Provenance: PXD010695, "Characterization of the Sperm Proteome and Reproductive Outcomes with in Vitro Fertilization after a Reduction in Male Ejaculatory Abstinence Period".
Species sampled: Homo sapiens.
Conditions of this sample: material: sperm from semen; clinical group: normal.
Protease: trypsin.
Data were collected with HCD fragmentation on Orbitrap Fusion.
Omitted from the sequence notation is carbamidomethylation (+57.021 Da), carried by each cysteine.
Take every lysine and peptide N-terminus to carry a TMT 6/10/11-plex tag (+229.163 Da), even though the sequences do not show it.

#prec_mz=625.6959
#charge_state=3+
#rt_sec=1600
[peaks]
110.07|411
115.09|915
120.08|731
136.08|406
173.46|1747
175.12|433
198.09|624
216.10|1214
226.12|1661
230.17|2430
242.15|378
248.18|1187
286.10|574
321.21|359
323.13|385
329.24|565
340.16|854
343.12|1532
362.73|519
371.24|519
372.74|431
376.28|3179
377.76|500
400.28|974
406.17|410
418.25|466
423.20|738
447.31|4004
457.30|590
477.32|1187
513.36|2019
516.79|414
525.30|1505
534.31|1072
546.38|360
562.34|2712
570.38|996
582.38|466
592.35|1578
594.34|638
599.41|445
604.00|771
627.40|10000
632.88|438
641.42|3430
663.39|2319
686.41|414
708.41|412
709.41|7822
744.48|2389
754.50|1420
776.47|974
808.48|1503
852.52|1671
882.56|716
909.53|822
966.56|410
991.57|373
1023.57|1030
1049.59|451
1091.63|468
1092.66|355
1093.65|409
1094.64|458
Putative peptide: VALNPQNTVFDAK
Assignment confidence: very strong, 99%
Other contenders: nothing close
Modified residues: only the fixed ones
Elemental formula: C79[13C]8H141N19[15N]2O24
Calculated monoisotopic mass: 1874.0667 Da
Matched intensity: 56%
Bond coverage: 11 of 12
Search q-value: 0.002
From protein: Heat shock 70 kDa protein 1A (HSPA1A, P0DMV8)
Protein's organism: Homo sapiens
Observed mass: 1874.066 Da
Residues whose order the peaks leave open: P5-Q6
Fragment matches: {"376.28": "y1", "447.31": "y2", "562.34": "y3", "709.41": "y4", "808.48": "y5", "909.53": "y6", "1023.57": "y7", "329.24": "b1", "400.28": "b2", "513.36": "b3", "627.40": "b4", "852.52": "b6", "966.56": "b7", "1049.59": "b8-18", "599.41": "a4", "198.09": "int(NT-18)", "216.10": "int(NT)", "226.12": "int(PQ)", "340.16": "int(NPQ)", "120.08": "immonium F", "230.17": "cleaved tag"}